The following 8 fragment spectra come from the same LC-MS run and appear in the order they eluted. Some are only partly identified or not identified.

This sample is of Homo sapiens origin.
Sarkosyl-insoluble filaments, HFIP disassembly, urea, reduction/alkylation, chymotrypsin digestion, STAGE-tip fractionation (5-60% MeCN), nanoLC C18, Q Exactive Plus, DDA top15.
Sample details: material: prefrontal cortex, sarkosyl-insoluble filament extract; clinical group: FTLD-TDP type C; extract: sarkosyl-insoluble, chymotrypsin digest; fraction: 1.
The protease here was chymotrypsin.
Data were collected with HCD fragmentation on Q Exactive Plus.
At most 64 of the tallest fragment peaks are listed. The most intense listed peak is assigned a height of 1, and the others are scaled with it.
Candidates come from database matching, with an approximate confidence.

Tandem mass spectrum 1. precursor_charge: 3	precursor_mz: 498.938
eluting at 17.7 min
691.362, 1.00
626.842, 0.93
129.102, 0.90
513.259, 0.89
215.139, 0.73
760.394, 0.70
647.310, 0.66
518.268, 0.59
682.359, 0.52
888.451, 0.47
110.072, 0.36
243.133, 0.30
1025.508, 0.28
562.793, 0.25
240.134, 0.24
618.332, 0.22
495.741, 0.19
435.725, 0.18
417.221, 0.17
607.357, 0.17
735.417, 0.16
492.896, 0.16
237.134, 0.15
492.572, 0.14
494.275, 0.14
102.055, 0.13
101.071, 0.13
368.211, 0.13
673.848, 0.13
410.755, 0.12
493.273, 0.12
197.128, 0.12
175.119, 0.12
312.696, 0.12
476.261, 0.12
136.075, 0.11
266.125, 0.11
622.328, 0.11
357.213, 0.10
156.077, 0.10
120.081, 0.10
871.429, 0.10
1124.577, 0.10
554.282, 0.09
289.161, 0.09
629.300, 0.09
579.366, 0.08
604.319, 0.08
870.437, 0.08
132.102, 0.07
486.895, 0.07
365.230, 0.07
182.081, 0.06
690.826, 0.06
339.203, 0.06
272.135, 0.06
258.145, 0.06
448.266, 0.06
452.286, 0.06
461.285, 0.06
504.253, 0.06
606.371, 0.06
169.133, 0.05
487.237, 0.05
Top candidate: IEKVHQLETQNR, almost certain
Share of listed intensity explained: 77%
Cleavages seen: 11 of 11
Protein match: Alpha-internexin (INA, Q16352)
Protein's organism: Homo sapiens
Ions assigned: 101.071: immonium Q, 102.055: immonium E, 110.072: immonium H, 175.119: y_1, 215.139: a_2, 237.134: int(VH), 240.134: int(EK-H2O), 243.133: b_2, 258.145: int(EK), 266.125: int(HQ), 272.135: y_2-NH3, 289.161: y_2, 339.203: int(EKV-H2O), 357.213: int(EKV), 365.230: int(KVH), 368.211: b_6++, 417.221: y_3, 435.725: y_7-H2O++, 452.286: b_4-H2O, 494.275: int(EKVH), 504.253: y_8-H2O++, 513.259: y_8++, 518.268: y_4, 554.282: y_9-NH3++, 562.793: y_9++, 607.357: b_5, 618.332: y_10-NH3++, 626.842: y_10++, 629.300: y_5-H2O, 647.310: y_5, 682.359: y_11-H2O++, 691.362: y_11++, 735.417: b_6, 760.394: y_6, 870.437: y_7-H2O, 871.429: y_7-NH3, 888.451: y_7, 1025.508: y_8, 1124.577: y_9

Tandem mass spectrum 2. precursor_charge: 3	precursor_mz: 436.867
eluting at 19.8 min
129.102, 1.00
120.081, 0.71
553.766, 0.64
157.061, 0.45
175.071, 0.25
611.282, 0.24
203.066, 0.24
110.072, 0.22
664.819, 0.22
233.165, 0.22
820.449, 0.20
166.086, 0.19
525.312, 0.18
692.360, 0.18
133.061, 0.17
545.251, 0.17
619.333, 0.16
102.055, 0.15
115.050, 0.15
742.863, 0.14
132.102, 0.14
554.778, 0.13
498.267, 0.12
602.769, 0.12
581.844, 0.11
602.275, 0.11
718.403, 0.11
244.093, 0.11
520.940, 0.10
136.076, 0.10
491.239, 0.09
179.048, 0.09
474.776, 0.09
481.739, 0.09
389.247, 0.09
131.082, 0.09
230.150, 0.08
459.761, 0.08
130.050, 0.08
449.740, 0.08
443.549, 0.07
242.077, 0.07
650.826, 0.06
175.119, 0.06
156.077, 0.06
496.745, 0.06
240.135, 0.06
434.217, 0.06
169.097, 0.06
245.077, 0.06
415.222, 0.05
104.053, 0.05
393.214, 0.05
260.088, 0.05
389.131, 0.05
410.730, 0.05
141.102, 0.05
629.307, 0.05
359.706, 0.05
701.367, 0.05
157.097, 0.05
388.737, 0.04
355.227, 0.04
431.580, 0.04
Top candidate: SDGSDEVKRAMN, almost certain
Share of listed intensity explained: 33%
Cleavages seen: 8 of 11
Protein match: Protein SGT1 homolog (SUGT1, Q9Y2Z0)
Protein's organism: Homo sapiens
Ions assigned: 102.055: immonium E, 104.053: immonium M, 115.050: y_1-H2O, 133.061: y_1, 175.071: a_2, 203.066: b_2, 242.077: b_3-H2O, 260.088: b_3, 359.706: y_6++, 389.131: int(GSDE), 415.222: y_7-H2O++, 481.739: y_8++, 491.239: y_4, 545.251: y_10-NH3++, 553.766: y_10++, 602.275: y_11-H2O++, 602.769: y_11-NH3++, 611.282: y_11++, 619.333: y_5, 718.403: y_6

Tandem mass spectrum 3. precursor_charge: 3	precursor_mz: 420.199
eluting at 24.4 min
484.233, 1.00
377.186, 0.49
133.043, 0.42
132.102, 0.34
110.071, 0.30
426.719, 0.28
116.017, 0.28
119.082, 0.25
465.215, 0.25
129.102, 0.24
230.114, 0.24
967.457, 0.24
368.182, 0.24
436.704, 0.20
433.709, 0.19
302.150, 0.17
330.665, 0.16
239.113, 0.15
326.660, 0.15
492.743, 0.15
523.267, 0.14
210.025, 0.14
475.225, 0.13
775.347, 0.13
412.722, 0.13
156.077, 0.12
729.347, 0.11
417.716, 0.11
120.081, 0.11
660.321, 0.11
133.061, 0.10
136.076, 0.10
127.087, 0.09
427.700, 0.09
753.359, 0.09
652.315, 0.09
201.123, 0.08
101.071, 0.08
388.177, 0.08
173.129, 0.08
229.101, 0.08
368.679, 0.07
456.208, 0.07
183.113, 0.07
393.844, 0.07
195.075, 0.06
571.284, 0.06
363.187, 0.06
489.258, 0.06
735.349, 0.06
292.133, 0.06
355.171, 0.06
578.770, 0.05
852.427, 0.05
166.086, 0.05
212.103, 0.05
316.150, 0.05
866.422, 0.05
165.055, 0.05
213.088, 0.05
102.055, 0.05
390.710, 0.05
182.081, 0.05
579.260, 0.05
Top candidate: TQVGPDHNRSF via the M+1 peak, more likely than not
Ions assigned: 101.071: immonium Q, 110.071: immonium H, 120.081: immonium F, 166.086: y_1, 212.103: b_2-H2O, 213.088: b_2-NH3, 230.114: b_2, 330.665: y_5++, 388.177: y_6++, 427.700: y_7-H2O++, 436.704: y_7++, 456.208: y_8-H2O++, 465.215: y_8++, 523.267: y_4, 660.321: y_5, 735.349: b_7, 775.347: y_6

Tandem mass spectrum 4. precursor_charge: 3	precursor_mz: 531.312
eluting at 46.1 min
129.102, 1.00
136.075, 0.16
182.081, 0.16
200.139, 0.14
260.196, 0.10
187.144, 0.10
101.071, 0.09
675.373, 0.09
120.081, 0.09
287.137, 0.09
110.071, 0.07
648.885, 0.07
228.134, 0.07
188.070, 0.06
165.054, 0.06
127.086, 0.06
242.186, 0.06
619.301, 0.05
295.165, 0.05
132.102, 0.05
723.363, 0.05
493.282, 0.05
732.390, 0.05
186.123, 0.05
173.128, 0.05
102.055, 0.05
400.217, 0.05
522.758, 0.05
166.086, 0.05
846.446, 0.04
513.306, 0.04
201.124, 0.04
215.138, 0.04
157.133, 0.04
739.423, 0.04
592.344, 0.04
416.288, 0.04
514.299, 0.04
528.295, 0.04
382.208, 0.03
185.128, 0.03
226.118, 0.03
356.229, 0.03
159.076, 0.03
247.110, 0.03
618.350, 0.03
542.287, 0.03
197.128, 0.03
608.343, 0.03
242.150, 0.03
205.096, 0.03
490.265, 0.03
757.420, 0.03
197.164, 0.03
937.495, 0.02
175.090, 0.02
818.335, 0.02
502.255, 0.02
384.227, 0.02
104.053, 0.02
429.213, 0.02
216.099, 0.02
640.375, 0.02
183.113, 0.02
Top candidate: IKNLGKTIDNKALY via the M+1 peak, almost certain
Share of listed intensity explained: 21%
Cleavages seen: 8 of 13
Protein match: Polyadenylate-binding protein 1-like 2 (PABPC1L2A, Q5JQF8)
Protein's organism: Homo sapiens
Ions assigned: 136.075: immonium Y, 182.081: y_1, 242.186: b_2, 295.165: y_2, 356.229: b_3, 493.282: y_13+++, 608.343: y_5, 618.350: y_11++, 640.375: b_12-NH3++, 648.885: b_12++, 675.373: y_12++, 723.363: y_6, 739.423: y_13++, 937.495: y_8

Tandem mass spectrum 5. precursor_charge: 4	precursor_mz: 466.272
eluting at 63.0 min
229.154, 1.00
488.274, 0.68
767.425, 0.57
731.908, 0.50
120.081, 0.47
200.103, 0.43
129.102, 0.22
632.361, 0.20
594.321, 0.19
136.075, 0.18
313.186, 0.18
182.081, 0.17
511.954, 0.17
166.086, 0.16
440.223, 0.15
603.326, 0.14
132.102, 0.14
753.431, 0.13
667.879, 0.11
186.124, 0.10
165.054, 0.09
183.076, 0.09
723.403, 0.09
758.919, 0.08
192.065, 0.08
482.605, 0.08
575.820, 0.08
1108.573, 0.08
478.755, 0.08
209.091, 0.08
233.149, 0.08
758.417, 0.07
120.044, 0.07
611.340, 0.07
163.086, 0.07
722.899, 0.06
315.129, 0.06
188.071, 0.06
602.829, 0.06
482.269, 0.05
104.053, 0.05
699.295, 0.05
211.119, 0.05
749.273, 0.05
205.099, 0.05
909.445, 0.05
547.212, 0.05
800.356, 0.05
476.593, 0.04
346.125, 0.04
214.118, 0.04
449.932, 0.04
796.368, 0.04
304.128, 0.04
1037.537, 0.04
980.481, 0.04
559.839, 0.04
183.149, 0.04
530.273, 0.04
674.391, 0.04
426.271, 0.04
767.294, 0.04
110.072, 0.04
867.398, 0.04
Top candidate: AQIIKIGRTHTQDAVPL via the M+1 peak, almost certain
Share of listed intensity explained: 51%
Cleavages seen: 9 of 16
Protein match: Fumarate hydratase, mitochondrial (FH, P07954)
Protein's organism: Homo sapiens
Ions assigned: 110.072: immonium H, 132.102: y_1, 183.076: b_2-NH3, 200.103: b_2, 229.154: y_2, 313.186: b_3, 315.129: int(QDA), 426.271: b_4, 449.932: b_12+++, 488.274: b_13+++, 511.954: b_14+++, 559.839: b_10++, 674.391: b_12++, 722.899: b_13-H2O++, 723.403: b_13-H2O++ iso1, 731.908: b_13++, 758.417: b_14-H2O++, 758.919: b_14-NH3++, 767.425: b_14++

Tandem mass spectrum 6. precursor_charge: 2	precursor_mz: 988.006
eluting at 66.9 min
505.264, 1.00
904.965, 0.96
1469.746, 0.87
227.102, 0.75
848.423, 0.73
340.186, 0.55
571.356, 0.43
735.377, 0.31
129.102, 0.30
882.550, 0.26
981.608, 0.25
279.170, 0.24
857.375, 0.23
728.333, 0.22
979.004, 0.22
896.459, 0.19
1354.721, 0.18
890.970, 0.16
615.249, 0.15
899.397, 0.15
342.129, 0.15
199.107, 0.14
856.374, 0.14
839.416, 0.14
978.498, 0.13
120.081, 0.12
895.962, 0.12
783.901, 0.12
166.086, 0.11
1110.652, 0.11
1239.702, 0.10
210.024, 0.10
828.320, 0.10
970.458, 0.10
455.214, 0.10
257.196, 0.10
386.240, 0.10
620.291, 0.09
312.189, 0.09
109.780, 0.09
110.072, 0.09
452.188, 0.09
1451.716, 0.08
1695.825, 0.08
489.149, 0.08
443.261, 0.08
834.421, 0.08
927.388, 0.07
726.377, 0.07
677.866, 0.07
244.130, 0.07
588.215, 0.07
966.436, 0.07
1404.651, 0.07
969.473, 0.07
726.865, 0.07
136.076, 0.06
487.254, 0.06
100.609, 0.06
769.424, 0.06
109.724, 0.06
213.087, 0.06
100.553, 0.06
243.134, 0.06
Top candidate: KKEGKPTIVEEDDPELF via the M+1 peak, almost certain
Share of listed intensity explained: 75%
Cleavages seen: 12 of 16
Protein match: DnaJ homolog subfamily C member 8 (DNAJC8, O75937)
Protein's organism: Homo sapiens
Ions assigned: 120.081: immonium F, 166.086: y_1, 199.107: int(PT), 213.087: int(DP), 227.102: int(PE), 243.134: int(EL), 257.196: b_2, 279.170: y_2, 312.189: int(PTI), 340.186: int(PEL), 342.129: int(DPE), 386.240: b_3, 443.261: b_4, 455.214: int(DPEL), 487.254: y_4-H2O, 489.149: int(EEDD), 505.264: y_4, 571.356: b_5, 620.291: y_5, 677.866: b_12++, 726.377: b_13-H2O++, 726.865: b_13-NH3++, 735.377: b_13++, 783.901: b_14++, 839.416: b_15-H2O++, 848.423: b_15++, 895.962: b_16-H2O++, 896.459: b_16-NH3++, 904.965: b_16++, 978.498: precursor-H2O++, 979.004: precursor-H2O++ iso1, 981.608: b_9, 1110.652: b_10, 1239.702: b_11, 1354.721: b_12, 1469.746: b_13, 1695.825: b_15

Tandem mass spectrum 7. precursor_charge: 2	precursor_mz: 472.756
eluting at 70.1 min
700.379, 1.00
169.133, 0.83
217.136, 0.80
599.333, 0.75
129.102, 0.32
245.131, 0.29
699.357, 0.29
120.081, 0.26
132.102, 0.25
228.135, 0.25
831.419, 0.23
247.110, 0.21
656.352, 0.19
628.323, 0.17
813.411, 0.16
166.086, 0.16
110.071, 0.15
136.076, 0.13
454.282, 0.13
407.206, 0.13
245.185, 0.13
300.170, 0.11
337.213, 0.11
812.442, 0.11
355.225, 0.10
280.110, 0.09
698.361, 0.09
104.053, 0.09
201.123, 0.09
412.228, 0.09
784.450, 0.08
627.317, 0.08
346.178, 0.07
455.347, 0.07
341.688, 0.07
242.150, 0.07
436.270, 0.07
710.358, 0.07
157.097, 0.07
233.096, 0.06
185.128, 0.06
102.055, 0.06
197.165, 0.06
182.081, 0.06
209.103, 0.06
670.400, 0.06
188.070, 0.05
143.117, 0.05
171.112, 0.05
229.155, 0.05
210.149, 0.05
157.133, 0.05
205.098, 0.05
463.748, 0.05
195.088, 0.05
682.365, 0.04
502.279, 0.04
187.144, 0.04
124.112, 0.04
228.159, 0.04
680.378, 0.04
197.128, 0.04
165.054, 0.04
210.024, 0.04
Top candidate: LMTPRVPM, almost certain
Share of listed intensity explained: 52%
Cleavages seen: 6 of 7
Protein match: Glucose-6-phosphatase 3 (G6PC3, Q9BUM1)
Protein's organism: Homo sapiens
Ions assigned: 104.053: immonium M, 169.133: int(VP-CO), 197.128: int(VP), 205.098: int(MT-CO), 217.136: a_2, 233.096: int(MT), 245.131: b_2, 247.110: y_2, 300.170: b_5++, 341.688: y_6-H2O++, 346.178: b_3, 407.206: y_7-H2O++, 463.748: precursor-H2O++, 502.279: y_4, 599.333: b_5, 682.365: y_6-H2O, 700.379: y_6, 813.411: y_7-H2O, 831.419: y_7

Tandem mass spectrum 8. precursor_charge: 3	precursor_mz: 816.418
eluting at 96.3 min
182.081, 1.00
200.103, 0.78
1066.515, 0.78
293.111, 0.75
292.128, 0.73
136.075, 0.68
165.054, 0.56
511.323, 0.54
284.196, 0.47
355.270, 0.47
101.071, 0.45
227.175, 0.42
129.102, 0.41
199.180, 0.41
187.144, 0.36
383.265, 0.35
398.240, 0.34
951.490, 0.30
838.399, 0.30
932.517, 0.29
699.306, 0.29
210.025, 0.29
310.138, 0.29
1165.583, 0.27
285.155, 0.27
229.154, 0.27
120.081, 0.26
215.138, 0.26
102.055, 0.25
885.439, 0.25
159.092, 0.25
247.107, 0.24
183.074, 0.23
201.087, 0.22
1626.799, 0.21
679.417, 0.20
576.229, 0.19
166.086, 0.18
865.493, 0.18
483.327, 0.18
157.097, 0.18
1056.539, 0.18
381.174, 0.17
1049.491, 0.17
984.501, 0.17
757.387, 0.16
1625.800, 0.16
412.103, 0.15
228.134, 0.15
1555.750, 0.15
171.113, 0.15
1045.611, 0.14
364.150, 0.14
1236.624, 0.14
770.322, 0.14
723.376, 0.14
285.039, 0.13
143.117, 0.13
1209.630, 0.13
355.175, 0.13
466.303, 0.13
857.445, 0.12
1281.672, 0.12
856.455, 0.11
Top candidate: LLGVQPAWGSAEAVDIDRSVAQY via the M+2 peak, almost certain
Share of listed intensity explained: 70%
Cleavages seen: 15 of 22
Protein match: Mitochondrial-processing peptidase subunit alpha (PMPCA, Q10713)
Protein's organism: Homo sapiens
Ions assigned: 101.071: immonium Q, 102.055: immonium E, 129.102: int(GV-CO), 136.075: immonium Y, 143.117: int(LG-CO), 157.097: int(GV), 159.092: immonium W, 171.113: int(LG), 182.081: y_1, 183.074: int(AE-H2O), 199.180: a_2, 200.103: int(AQ), 201.087: int(AE), 227.175: b_2, 228.134: int(VQ), 284.196: b_3, 285.155: int(GVQ), 292.128: y_2-H2O, 293.111: y_2-NH3, 310.138: y_2, 355.175: int(PAW), 355.270: a_4, 364.150: y_3-NH3, 381.174: y_3, 383.265: b_4, 398.240: int(LGVQ), 483.327: a_5, 511.323: b_5, 679.417: b_7, 723.376: y_6, 838.399: y_7, 865.493: b_8, 951.490: y_8, 1049.491: y_9-NH3, 1066.515: y_9, 1165.583: y_10, 1209.630: b_12, 1236.624: y_11